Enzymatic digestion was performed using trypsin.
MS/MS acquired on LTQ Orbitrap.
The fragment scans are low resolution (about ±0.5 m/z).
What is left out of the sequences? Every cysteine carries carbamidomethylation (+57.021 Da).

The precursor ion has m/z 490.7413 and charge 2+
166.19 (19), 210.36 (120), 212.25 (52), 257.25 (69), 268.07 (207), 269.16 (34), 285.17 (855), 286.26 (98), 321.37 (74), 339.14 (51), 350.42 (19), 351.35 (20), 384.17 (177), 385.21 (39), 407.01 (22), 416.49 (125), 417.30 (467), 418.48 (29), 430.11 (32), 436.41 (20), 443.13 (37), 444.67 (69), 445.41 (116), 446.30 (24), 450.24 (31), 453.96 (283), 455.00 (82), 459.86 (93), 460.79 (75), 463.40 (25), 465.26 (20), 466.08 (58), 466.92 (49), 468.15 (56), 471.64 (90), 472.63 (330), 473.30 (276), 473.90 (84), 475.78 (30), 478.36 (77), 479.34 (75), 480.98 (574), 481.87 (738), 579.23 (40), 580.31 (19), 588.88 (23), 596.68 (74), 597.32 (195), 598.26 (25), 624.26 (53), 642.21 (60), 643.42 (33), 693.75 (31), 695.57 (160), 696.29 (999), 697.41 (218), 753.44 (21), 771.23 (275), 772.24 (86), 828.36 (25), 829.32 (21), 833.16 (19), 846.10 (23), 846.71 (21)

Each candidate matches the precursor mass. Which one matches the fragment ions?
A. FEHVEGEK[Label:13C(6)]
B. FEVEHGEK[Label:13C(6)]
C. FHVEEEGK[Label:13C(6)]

Choose C, FHVEEEGK[Label:13C(6)]. Per candidate, the matched b and y ions number 9 for A, 8 for B and 14 for C.

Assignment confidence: 0.99
Assigned peaks:
| m/z | ion |
|---|---|
| 339.14 | y3 +EGK[Label:13C(6)] |
| 468.15 | y4 +E |
| 597.32 | y5 +E |
| 696.29 | y6 +V |
| 417.30 | y7++ +H |
| 285.17 | b2 +FH |
| 384.17 | b3 +V |
| 642.21 | b5 +EE |
| 771.23 | b6 +E |
| 828.36 | b7 +G |
| 450.24 | y4-H2O |
| 579.23 | y5-H2O |
| 268.07 | b2-NH3 |
| 624.26 | b5-H2O |
| 481.87 | prec-H2O++ |
| 385.21 | b3 M+1 |
| 598.26 | y5 M+1 |
| 697.41 | y6 M+1 |
| 772.24 | b6 M+1 |